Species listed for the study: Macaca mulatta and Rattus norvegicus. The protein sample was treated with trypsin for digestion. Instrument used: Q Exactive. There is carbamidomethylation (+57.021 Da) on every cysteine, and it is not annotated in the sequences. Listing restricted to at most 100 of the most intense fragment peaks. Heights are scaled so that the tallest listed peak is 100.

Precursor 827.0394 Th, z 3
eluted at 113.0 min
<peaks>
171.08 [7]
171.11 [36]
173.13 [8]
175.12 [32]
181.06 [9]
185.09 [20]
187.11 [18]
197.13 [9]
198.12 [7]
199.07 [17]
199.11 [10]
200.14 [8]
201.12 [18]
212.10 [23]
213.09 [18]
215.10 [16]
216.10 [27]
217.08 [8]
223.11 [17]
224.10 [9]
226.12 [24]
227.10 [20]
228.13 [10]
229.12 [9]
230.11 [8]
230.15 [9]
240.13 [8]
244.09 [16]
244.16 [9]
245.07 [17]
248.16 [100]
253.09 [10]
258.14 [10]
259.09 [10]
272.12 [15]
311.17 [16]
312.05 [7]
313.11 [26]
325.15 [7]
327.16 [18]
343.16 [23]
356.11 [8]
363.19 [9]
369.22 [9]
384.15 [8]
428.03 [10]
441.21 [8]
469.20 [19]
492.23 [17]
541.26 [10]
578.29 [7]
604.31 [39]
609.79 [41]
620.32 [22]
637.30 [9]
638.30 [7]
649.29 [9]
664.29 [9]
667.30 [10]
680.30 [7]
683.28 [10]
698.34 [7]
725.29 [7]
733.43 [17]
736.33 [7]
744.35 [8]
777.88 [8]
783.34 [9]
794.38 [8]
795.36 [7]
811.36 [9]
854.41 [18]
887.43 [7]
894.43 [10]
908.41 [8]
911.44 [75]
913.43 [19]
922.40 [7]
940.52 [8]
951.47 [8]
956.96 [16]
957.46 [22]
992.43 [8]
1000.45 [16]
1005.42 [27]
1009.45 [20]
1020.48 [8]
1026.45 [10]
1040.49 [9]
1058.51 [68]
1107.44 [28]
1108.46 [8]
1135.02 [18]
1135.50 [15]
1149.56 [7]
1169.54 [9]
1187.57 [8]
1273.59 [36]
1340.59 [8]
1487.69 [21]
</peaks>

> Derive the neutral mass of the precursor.
The neutral mass is 2478.096 Da, from (m/z − 1.00728) × 3.

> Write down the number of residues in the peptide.
Residues: 23.

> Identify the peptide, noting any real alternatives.
LGGDGS[Phospho]PTQVDVSQFGSFKEDTK 0.98

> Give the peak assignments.
248.16 y2, 363.19 y3, 492.23 y4, 620.32 y5, 854.41 y7, 911.44 y8, 1058.51 y9, 1273.59 y11, 637.30 y11^2, 1487.69 y13, 744.35 y13^2, 956.96 y17^2, 171.11 b2, 228.13 b3, 343.16 b4, 230.15 y2-H2O, 1040.49 y9-H2O, 1169.54 y10-NH3, 325.15 b4-H2O, 469.20 b6-H3PO4, 667.30 b8-H3PO4, 795.36 b9-H3PO4, 894.43 b10-H3PO4, 1009.45 b11-H3PO4, 200.14 a3, 794.38 parent-H3PO4^3, 327.16 int(PTQ), 541.26 int(PTQVD), 957.46 y17^2 M+1

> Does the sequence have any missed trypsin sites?
Total missed: 1 (after K19).

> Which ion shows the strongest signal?
The peak at m/z 248.16 is assigned to y2, which represents the last 2 residues (TK), charge 1+.